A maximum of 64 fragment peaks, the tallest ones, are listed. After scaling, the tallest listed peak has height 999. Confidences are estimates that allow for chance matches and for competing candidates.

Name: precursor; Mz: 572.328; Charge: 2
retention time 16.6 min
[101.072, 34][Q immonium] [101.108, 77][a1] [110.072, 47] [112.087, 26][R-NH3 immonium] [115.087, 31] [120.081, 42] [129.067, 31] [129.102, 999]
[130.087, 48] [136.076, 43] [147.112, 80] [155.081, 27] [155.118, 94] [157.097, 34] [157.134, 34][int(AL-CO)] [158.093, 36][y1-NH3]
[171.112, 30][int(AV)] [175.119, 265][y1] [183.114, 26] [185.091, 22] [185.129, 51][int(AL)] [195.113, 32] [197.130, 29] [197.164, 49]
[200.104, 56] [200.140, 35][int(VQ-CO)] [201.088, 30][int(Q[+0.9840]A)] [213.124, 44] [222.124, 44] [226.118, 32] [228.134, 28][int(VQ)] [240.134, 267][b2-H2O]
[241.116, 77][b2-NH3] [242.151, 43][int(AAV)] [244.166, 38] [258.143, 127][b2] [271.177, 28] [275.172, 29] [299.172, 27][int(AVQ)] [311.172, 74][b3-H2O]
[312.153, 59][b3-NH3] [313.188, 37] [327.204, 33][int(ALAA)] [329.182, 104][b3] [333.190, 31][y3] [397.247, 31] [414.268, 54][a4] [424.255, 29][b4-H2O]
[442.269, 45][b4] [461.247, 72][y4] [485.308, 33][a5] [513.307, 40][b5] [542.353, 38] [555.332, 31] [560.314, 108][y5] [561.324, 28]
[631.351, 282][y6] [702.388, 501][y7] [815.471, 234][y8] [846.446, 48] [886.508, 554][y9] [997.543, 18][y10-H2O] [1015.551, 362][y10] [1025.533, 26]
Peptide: KQ[+0.9840]ALAAVQSAR
Assignment confidence: confident
Alternatives: n/a
PTMs: deamidation on Q2; Calculated mass: 1142.6408 Da; Backbone bonds with an ion: 9 of 10; Measured neutral mass: 1142.641 Da; Order not shown by the fragments: S9-A10

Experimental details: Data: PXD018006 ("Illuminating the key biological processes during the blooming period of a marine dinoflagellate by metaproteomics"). Derived from Prorocentrum donghaiense. Recorded for this sample: material: cells (field phytoplankton); setting: coastal sea, dinoflagellate bloom area; extract: tryptic peptides, high-pH reversed-phase fraction. For digestion, trypsin was used. Peptides were fragmented with HCD and the spectra were recorded on Q Exactive HF.